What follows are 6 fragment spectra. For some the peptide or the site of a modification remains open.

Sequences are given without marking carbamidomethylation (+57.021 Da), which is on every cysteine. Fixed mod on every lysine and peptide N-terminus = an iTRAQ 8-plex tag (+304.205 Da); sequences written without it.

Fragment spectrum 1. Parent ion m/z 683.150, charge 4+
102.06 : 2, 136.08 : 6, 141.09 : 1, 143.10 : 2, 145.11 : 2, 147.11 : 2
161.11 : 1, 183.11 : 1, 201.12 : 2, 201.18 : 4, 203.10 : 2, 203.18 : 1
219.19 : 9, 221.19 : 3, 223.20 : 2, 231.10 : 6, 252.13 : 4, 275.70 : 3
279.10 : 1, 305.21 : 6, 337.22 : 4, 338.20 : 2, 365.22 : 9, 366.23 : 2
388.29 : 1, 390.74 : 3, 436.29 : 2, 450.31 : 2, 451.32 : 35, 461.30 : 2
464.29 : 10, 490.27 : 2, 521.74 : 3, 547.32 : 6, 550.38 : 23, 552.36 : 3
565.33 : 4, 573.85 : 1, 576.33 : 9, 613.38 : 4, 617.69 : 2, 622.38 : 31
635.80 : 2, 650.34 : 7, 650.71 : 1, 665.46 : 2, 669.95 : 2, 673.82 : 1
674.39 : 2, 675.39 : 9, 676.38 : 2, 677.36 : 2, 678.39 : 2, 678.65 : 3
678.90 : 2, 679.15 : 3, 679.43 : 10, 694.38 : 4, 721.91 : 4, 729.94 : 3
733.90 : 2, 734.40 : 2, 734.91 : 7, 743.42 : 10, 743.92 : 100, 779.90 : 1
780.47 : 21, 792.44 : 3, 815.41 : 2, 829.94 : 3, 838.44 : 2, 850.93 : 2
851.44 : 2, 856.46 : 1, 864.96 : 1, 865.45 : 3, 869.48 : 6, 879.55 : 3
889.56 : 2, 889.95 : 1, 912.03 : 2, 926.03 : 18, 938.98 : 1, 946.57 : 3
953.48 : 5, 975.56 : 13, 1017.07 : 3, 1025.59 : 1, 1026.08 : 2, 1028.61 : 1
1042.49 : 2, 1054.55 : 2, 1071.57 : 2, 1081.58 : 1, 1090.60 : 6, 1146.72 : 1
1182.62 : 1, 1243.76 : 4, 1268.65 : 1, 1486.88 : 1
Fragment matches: y1 = 451.32, y2 = 550.38, y2^2 = 275.70, y3 = 679.43, y4 = 780.47, y4^2 = 390.74, y5 = 879.55, y8^2 = 573.85, y9 = 1243.76, y9^2 = 622.38, y12^2 = 946.57, b2 = 461.30, b3 = 576.33, b4 = 675.39, b6 = 953.48, b8^2 = 743.92, b9^2 = 792.44, b11^2 = 869.48, b12^2 = 926.03, b13^2 = 975.56, b14^2 = 1026.08, b15^2 = 1090.60, y9-18^2 = 613.38, b8-18^2 = 734.91, b14-18^2 = 1017.07, prec-18^4 = 678.65, internal-VT-18 = 183.11, internal-VT = 201.12, internal-TQ(deam)-28 = 203.10, internal-TQ(deam) = 231.10, internal-PPG = 252.13, internal-YD = 279.10, internal-PPGL = 365.22, internal-PPGLV = 464.29, internal-PPGLVT = 565.33, immonium Y = 136.08, intact tag = 305.21, prec-18^4 iso1 = 678.90, prec-18^4 iso2 = 679.15
Best candidate: GVDVYDTKPPGLVTQ(deam)VK
Assignment confidence: very strong, 99%

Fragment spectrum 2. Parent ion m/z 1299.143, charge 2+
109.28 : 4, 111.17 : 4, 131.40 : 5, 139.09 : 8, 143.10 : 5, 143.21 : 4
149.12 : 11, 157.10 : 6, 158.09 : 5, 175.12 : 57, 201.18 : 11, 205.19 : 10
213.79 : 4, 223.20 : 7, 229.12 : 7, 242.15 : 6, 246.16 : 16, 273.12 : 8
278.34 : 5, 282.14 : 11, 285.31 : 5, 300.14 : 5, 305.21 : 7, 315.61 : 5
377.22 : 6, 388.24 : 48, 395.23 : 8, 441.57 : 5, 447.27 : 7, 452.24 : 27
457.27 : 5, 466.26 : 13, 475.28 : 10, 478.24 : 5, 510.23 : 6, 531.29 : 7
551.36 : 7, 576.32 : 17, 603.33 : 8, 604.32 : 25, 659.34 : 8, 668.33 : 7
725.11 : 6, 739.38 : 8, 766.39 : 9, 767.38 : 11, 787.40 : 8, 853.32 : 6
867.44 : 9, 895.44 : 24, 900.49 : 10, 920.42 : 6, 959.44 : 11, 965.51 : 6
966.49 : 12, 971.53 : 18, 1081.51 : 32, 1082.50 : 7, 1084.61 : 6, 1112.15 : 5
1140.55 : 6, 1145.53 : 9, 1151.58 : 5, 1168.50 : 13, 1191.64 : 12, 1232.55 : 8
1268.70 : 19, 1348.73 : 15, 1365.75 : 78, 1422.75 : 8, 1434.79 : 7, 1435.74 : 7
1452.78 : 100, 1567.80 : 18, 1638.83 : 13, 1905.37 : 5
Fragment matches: y1 = 175.12, y4 = 531.29, y5 = 659.34, y6 = 787.40, y7 = 900.49, y8 = 971.53, y9 = 1084.61, y11 = 1268.70, y12 = 1365.75, y13 = 1452.78, y14 = 1567.80, y15 = 1638.83, y17^2 = 965.51, b1 = 452.24, b3 = 668.33, b5 = 959.44, b8 = 1232.55, y1-17 = 158.09, y2-17 = 273.12, y12-17 = 1348.73, y13-18 = 1434.79, y13-17 = 1435.74, b2-64 = 475.28, b6-64 = 966.49, b7-64 = 1081.51, internal-ID = 229.12, internal-LQ = 242.15, internal-SPP = 282.14, internal-PPSLA = 466.26
Best candidate: M(ox)SQ(deam)YQADSPPSLALQQQIDR
Assignment confidence: moderate, 80%
Other candidates: M(ox)SQYQ(deam)ADSPPSLALQQQIDR - very weak, 15%
These differ only in where the modification sits.

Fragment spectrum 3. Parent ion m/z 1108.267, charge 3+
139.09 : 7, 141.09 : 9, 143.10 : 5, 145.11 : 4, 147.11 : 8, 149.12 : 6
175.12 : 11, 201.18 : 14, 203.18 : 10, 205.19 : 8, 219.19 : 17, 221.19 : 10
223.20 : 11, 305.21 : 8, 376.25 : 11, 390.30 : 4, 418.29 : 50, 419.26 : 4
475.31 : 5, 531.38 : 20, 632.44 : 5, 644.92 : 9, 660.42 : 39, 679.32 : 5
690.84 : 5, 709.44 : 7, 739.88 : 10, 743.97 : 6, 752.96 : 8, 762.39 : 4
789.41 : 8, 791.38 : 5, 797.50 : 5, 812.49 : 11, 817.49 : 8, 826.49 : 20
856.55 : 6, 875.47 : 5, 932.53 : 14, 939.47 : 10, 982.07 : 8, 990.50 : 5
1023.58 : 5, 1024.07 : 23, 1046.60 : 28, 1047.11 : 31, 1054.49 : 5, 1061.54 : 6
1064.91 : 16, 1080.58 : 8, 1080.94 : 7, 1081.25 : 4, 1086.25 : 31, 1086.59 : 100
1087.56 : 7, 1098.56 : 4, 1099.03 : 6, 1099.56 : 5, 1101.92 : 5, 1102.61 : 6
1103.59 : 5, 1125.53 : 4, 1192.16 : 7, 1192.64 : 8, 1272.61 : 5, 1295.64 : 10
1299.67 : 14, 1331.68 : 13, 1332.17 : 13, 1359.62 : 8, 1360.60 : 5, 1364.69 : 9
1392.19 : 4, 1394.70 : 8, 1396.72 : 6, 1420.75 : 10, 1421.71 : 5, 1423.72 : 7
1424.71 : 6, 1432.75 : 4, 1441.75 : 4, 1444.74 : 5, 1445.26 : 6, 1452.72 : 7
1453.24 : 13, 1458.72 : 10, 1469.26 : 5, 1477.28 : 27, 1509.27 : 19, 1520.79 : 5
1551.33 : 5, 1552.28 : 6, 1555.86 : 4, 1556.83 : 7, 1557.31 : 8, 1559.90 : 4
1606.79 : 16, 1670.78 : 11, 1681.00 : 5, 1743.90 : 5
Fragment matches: y1 = 175.12, y6 = 679.32, y8 = 939.47, y9 = 1054.49, y10 = 1125.53, y11 = 1272.61, y12 = 1359.62, y13 = 1458.72, y15 = 1670.78, y21^2 = 1331.68, y23^2 = 1452.72, b1 = 418.29, b2 = 531.38, b3 = 660.42, b5 = 856.55, b6^2 = 644.92, b7^2 = 709.44, b8^2 = 752.96, b9^2 = 826.49, b11^2 = 932.53, b12^2 = 982.07, b16^2 = 1192.16, y8-64 = 875.47, y9-64 = 990.50, y10-64 = 1061.54, y13-64 = 1394.70, y21-64^2 = 1299.67, b8-18^2 = 743.97, b9-18^2 = 817.49, a1 = 390.30, a3 = 632.44, prec-64^3 = 1086.59, prec-18^3 = 1101.92, intact tag = 305.21
Best candidate: LLEPVKESFPDVSFADIFQM(ox)ASAR picked at isotope +1
Assignment confidence: very strong, 99%

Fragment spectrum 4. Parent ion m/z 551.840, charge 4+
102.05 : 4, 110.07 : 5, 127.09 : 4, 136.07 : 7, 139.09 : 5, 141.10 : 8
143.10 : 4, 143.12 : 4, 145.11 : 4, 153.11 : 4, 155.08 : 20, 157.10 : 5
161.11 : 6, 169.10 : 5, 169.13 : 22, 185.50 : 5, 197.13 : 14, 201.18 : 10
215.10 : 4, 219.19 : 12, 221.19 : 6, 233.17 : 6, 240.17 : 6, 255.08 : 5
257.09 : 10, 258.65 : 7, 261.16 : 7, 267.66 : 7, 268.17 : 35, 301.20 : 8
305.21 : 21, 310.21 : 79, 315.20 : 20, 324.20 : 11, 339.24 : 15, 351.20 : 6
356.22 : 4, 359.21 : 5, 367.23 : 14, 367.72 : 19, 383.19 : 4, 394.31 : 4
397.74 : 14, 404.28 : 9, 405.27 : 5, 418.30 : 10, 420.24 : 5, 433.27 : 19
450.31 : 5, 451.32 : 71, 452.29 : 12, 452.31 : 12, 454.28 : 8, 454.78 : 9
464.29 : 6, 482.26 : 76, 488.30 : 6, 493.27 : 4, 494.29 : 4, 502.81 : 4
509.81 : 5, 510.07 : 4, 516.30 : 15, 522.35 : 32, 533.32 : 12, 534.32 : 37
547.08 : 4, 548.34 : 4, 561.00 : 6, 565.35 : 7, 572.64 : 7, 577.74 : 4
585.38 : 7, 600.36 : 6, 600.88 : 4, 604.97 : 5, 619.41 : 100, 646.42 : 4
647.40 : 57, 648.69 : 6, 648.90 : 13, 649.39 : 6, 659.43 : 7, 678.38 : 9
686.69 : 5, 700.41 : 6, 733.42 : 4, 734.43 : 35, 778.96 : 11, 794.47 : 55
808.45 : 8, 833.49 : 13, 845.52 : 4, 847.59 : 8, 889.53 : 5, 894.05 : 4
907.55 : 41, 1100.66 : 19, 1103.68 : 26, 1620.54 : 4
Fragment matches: y1 = 451.32, y2 = 522.35, y3 = 619.41, y3^2 = 310.21, y4 = 734.43, y4^2 = 367.72, y5 = 833.49, y8 = 1100.66, y9^2 = 600.36, y10^2 = 648.90, y12^2 = 778.96, b1 = 433.27, b2 = 534.32, b3 = 647.40, b4 = 794.47, b5 = 907.55, b7 = 1103.68, y4-17^2 = 359.21, b2-18 = 516.30, prec-18^4 = 547.08, internal-PG-28 = 127.09, internal-PA-28 = 141.10, internal-PG = 155.08, internal-PA = 169.10, internal-PV-28 = 169.13, internal-PV = 197.13, internal-VD = 215.10, internal-IF-28 = 233.17, internal-IF = 261.16, internal-PGL = 268.17, internal-PVPG = 351.20, internal-VPGL = 367.23, internal-VDPA = 383.19, internal-PVPGL = 464.29, internal-PGLVD = 482.26, intact tag = 305.21
Best candidate: QTIFLPVPGLVDPAK picked at isotope +1
Assignment confidence: very strong, 99%

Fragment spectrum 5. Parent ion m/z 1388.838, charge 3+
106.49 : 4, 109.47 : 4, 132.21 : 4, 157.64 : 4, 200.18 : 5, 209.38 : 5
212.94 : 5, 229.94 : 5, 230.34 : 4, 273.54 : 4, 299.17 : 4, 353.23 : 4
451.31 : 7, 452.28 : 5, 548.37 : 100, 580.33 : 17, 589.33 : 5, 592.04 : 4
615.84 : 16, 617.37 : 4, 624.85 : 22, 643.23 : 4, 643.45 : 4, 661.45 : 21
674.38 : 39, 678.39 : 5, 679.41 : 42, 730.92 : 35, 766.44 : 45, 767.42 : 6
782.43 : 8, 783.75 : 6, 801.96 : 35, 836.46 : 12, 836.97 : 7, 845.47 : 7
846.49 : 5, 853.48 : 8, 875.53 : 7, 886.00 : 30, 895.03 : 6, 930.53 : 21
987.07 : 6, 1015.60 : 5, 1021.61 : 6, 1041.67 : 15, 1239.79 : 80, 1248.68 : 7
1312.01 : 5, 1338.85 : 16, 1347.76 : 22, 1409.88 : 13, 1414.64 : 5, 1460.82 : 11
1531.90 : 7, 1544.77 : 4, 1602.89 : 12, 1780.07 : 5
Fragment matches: y1 = 451.31, y2 = 548.37, y3 = 661.45, y7 = 1041.67, y9 = 1239.79, y10 = 1338.85, y11 = 1409.88, b1 = 452.28, b3 = 580.33, b4 = 679.41, b6 = 875.53, b10 = 1248.68, b11 = 1347.76, b12 = 1460.82, b13 = 1531.90, b14 = 1602.89, internal-GLAG = 299.17
Best candidate: FGAVPVSNTAVLAASVALGLAGALADLAVPTPALVLPK picked at isotope +1
Assignment confidence: strong, 90%

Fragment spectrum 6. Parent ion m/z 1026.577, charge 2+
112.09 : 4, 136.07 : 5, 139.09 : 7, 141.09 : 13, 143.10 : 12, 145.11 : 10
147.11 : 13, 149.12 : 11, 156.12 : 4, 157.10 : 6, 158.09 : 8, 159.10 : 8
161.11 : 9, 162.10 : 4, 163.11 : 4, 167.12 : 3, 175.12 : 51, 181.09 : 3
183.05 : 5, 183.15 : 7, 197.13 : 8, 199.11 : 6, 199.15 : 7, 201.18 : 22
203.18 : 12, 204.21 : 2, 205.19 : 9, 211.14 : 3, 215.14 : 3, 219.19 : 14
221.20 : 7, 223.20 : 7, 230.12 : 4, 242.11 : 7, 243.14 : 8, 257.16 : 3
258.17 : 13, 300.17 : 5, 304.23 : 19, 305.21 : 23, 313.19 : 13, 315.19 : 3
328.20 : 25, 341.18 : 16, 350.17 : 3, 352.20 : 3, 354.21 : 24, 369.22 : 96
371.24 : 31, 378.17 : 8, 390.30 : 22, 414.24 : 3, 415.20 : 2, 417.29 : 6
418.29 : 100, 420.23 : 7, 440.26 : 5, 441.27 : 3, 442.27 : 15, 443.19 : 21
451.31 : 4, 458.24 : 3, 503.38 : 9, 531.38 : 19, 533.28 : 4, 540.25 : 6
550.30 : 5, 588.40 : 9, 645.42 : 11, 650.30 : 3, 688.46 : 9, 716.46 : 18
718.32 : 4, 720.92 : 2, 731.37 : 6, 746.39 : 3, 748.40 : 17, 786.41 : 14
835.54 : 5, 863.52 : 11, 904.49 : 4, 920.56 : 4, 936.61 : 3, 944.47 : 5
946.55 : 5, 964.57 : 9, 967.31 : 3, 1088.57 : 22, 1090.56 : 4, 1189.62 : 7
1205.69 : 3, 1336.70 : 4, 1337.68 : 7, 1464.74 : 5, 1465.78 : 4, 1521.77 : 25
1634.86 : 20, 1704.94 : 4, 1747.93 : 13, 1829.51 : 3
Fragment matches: y1 = 175.12, y3 = 371.24, y6 = 748.40, y8 = 904.49, y10 = 1088.57, y11 = 1189.62, y12 = 1336.70, y14 = 1464.74, y15 = 1521.77, y16 = 1634.86, b1 = 418.29, b2 = 531.38, b3 = 588.40, b4 = 645.42, b5 = 716.46, b6 = 863.52, b7 = 964.57, b10 = 1205.69, y1-17 = 158.09, y2-17 = 257.16, y3-17 = 354.21, y6-17 = 731.37, b7-18 = 946.55, a1 = 390.30, a2 = 503.38, a5 = 688.46, internal-GV = 157.10, internal-PV = 197.13, internal-TP = 199.11, internal-PSG = 242.11, internal-PSGV = 341.18, internal-P(ox)TY = 378.17, immonium R-17 = 112.09, immonium Y = 136.07
Best candidate: LLGGAFTPSGVP(ox)TYPVR
Assignment confidence: weak, 55%
Other candidates: anything else - weak, 45%

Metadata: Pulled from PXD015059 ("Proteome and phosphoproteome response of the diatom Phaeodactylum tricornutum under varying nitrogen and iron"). The origin of the sample is Phaeodactylum tricornutum. Digestion enzyme: trypsin. What were the spectra measured on? LTQ Orbitrap Velos.